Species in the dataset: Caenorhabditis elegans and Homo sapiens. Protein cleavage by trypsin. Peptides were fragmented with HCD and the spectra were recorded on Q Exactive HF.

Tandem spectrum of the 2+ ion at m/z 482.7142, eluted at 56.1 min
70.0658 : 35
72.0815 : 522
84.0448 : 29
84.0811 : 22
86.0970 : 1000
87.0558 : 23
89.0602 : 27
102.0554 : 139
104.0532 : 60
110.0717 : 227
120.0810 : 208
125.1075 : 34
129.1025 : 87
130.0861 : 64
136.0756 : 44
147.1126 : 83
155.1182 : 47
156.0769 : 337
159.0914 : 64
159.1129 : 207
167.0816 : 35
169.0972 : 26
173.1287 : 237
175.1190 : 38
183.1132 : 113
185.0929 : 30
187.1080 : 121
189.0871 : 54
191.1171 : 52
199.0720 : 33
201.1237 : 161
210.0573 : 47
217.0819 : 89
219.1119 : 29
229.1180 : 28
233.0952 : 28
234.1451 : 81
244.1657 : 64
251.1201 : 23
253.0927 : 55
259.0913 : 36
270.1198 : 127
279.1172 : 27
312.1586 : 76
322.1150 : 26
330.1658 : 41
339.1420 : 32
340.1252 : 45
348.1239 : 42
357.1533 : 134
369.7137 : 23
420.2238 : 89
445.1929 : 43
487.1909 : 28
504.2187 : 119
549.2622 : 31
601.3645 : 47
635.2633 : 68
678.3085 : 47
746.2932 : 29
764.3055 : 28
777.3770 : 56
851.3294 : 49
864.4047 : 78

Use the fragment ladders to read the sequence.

With a charge of 2+, the precursor at m/z 482.7142 amounts to 963.414 Da as a neutral molecule.

Reading from the C-terminal end, the y series starts at water plus a proton (19.018):
y1 156.0769: +137.0591 = H
y2 270.1198: +114.0429 = N
y3 357.1533: +87.0335 = S
y4 504.2187: +147.0654 = F
y5 635.2633: +131.0446 = M
y6 764.3055: +129.0422 = E
y7 851.3294: +87.0239 = S
The last y ion falls 113.09 short of MH+, which corresponds to L/I

The b ions, taken from the N-terminus, build up from a proton (1.007):
b2 201.1237: +200.1164 = a gap that could be L/I + S, or T + V
b3 330.1658: +129.0421 = E

Match: LSEMFSNH, calculated mass 963.412 Da. The ladders do not distinguish L from I.

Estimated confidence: high, 99%
Identified fragments: {"immonium E-H2O": 84.0448, "immonium L/I": 86.0970, "immonium N": 87.0558, "immonium E": 102.0554, "immonium M": 104.0532, "immonium H": 110.0717, "immonium F": 120.0810, "y1": 156.0769, "a2": 173.1287, "b2-H2O": 183.1132, "internal SE-CO": 189.0871, "internal SE-H2O": 199.0720, "b2": 201.1237, "internal SE": 217.0819, "internal MF-CO": 251.1201, "y2-NH3": 253.0927, "y2": 270.1198, "internal MF": 279.1172, "b3-H2O": 312.1586, "b3": 330.1658, "y3-H2O": 339.1420, "y3-NH3": 340.1252, "internal SEM": 348.1239, "y3": 357.1533, "y4-NH3": 487.1909, "y4": 504.2187, "y5": 635.2633, "y6-H2O": 746.2932, "y6": 764.3055, "y7": 851.3294}